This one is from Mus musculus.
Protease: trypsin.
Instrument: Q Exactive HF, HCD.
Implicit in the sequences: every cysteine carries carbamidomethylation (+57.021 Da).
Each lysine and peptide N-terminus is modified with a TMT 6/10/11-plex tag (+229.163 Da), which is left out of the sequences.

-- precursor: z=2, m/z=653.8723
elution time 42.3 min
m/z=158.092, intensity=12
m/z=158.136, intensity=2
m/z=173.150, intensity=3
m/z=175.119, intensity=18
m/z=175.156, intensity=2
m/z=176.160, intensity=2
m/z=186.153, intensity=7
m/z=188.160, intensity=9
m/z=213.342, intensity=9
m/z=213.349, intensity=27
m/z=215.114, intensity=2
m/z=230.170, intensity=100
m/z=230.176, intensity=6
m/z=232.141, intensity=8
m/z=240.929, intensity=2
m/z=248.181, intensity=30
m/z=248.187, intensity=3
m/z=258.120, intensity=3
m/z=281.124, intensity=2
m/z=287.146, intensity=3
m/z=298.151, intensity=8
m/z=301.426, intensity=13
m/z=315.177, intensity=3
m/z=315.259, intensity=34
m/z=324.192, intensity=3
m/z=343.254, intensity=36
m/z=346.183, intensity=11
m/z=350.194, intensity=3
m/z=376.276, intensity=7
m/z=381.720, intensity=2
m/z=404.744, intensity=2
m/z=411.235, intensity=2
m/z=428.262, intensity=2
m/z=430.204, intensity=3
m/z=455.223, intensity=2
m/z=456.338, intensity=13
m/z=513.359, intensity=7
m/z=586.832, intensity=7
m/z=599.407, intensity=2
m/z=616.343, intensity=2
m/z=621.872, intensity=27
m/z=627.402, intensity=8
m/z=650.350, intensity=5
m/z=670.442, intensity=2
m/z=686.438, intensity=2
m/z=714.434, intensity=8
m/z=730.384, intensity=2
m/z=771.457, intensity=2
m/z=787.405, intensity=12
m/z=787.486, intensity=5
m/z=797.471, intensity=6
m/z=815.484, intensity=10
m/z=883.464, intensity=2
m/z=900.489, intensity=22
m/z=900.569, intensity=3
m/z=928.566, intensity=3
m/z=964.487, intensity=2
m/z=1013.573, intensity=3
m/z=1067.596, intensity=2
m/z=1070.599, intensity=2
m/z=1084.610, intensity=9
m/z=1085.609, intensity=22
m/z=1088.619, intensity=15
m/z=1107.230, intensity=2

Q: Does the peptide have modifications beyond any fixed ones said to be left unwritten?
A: Yes (oxidation on M8).

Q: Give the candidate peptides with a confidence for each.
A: ILGNSTLM(ox)GR (very strong)

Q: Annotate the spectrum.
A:
y1	175.119
y2	232.141
y9	964.487
b1	343.254
b2	456.338
b3	513.359
b4	627.402
b5	714.434
b6	815.484
b7	928.566
y1-17	158.092
y2-17	215.114
y3-64	315.177
y4-64	428.262
y6-64	616.343
y7-64	730.384
y8-64	787.405
y9-64	900.489
b6-18	797.471
a1	315.259
a4	599.407
a5	686.438
a6	787.486
a7	900.569
prec-64^2+	621.872
cleaved tag	230.170